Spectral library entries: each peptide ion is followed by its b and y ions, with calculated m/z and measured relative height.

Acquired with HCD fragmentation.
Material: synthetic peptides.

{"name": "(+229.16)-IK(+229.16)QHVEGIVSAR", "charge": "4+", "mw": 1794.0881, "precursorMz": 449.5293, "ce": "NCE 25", "mass": [175.119, 216.632, 246.156, 273.174, 322.548, 333.188, 350.760, 355.571, 398.585, 414.789, 415.740, 417.592, 432.257, 455.287, 483.318, 488.310, 517.320, 532.853, 545.341, 597.374, 602.362, 625.885, 682.427, 731.405, 830.473], "height": [4, 2, 1, 1, 29, 15, 2, 20, 33, 25, 3, 22, 24, 6, 100, 3, 2, 10, 4, 3, 37, 17, 7, 52, 4], "ann": ["y1", "y4^2", "y2", "y5^2", "b4^3", "y3", "b2^2", "b5^3", "b6^3", "b3^2", "y8^2", "b7^3", "y4", "b8^3", "b4^2", "b9^3", "b10^3", "b5^2", "y5", "b6^2", "y6", "b7^2", "b8^2", "y7", "y8"]}

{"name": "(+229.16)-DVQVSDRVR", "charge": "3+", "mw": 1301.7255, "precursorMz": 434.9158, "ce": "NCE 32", "mass": [175.119, 215.648, 274.187, 345.197, 444.266, 479.775, 515.280, 564.814, 572.324, 632.347, 671.393, 873.452], "height": [60, 90, 20, 50, 80, 80, 60, 20, 100, 10, 20, 30], "ann": ["y1", "y3^2", "y2", "b1", "b2", "y8^2", "b7^2", "b8^2", "b3", "y5", "b4", "b6"]}

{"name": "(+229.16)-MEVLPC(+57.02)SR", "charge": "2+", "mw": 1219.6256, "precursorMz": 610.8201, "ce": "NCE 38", "mass": [175.119, 262.151, 361.211, 422.182, 490.253, 519.234, 589.322, 632.318, 702.406, 731.387, 860.429, 959.489], "height": [43, 12, 31, 3, 70, 42, 93, 20, 100, 32, 32, 5], "ann": ["y1", "y2", "b1", "y3", "b2", "y4", "b3", "y5", "b4", "y6", "y7", "b6"]}

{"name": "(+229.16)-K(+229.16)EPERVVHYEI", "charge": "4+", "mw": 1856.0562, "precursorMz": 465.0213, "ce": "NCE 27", "mass": [132.102, 261.145, 358.739, 366.894, 424.208, 432.940, 471.787, 478.626, 532.980, 575.994, 648.906, 717.435], "height": [10, 2, 5, 1, 1, 3, 1, 100, 27, 49, 2, 8], "ann": ["y1", "y2", "b2^2", "b5^3", "y3", "b7^3", "b4^2", "b8^3", "b9^3", "b10^3", "b7^2", "b8^2"]}

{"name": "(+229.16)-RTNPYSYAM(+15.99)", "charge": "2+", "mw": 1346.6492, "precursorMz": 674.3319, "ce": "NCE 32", "mass": [166.053, 237.090, 349.711, 386.271, 400.154, 431.243, 474.759, 487.186, 487.319, 556.290, 591.809, 601.362, 698.415, 747.302, 861.478, 948.510, 1111.573, 1182.610], "height": [54, 45, 10, 8, 8, 32, 74, 5, 4, 94, 100, 25, 3, 7, 17, 34, 23, 16], "ann": ["y1", "y2", "b4^2", "b1", "y3", "b5^2", "b6^2", "y4", "b2", "b7^2", "b8^2", "b3", "b4", "y6", "b5", "b6", "b7", "b8"]}

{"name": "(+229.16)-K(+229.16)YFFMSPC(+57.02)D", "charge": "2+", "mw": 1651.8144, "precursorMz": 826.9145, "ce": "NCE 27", "mass": [294.075, 391.128, 478.160, 522.818, 587.428, 588.338, 609.201, 631.854, 680.380, 750.491, 756.269, 760.396, 897.560, 1044.628, 1175.669, 1262.701], "height": [16, 100, 22, 14, 8, 35, 2, 71, 2, 4, 1, 30, 7, 9, 18, 36], "ann": ["y2", "y3", "y4", "b4^2", "b1", "b5^2", "y5", "b6^2", "b7^2", "b2", "y6", "b8^2", "b3", "b4", "b5", "b6"]}

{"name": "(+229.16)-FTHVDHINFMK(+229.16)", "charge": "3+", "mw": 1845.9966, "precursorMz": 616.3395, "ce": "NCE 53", "mass": [308.176, 376.276, 377.239, 415.224, 478.286, 483.753, 507.316, 615.345, 654.385, 714.414, 768.428, 829.441], "height": [20, 37, 97, 15, 100, 5, 17, 44, 6, 8, 4, 18], "ann": ["b3^2", "y1", "b1", "b5^2", "b2", "b6^2", "y2", "b3", "y3", "b4", "y4", "b5"]}